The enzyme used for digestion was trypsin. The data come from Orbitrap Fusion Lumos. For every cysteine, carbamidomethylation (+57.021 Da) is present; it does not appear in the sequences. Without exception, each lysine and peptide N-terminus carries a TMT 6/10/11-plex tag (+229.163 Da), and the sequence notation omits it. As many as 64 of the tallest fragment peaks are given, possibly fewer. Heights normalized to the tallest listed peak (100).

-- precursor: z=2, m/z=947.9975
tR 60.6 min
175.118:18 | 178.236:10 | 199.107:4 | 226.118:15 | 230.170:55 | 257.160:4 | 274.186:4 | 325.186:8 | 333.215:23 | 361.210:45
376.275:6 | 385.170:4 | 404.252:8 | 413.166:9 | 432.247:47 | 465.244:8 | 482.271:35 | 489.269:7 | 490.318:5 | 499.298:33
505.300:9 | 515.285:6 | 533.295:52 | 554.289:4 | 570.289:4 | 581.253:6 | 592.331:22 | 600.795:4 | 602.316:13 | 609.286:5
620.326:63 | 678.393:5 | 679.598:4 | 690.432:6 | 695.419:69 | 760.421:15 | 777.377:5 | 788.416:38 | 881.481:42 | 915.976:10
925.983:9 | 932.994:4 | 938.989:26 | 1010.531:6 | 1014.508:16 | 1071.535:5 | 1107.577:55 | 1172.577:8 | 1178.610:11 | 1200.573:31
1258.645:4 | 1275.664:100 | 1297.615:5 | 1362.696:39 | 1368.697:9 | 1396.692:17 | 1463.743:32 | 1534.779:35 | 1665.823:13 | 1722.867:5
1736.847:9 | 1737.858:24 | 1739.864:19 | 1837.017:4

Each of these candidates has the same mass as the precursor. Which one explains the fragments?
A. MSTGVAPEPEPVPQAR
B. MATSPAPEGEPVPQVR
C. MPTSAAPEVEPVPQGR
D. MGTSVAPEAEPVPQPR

B
Matching the b and y ions to the spectrum gives 3 for A, 23 for B, 10 for C and 3 for D.

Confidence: secure
Marked peaks: y1 175.12; y2 274.19; y4 499.30; y6 695.42; y8 881.48; y9 1010.53; y10 1107.58; y10²⁺ 554.29; y11 1178.61; y12 1275.66; y13 1362.70; y14 1463.74; y15 1534.78; b1 361.21; b2 432.25; b3 533.30; b4 620.33; b6 788.42; b8 1014.51; b9 1071.54; b10 1200.57; b11 1297.62; b12 1396.69; y2-NH3 257.16; y4-NH3 482.27; y6-NH3 678.39; y12-NH3 1258.65; b3-H2O 515.29; b4-H2O 602.32; a1 333.22; a2 404.25; a3 505.30; a4 592.33; a6 760.42; a10 1172.58; a12 1368.70; parent-H2O²⁺ 938.99; internal PQ 226.12; internal VPQ 325.19; internal PEGE 413.17; internal PAPEGE 581.25; internal PEGEPV 609.29; cleaved tag 230.17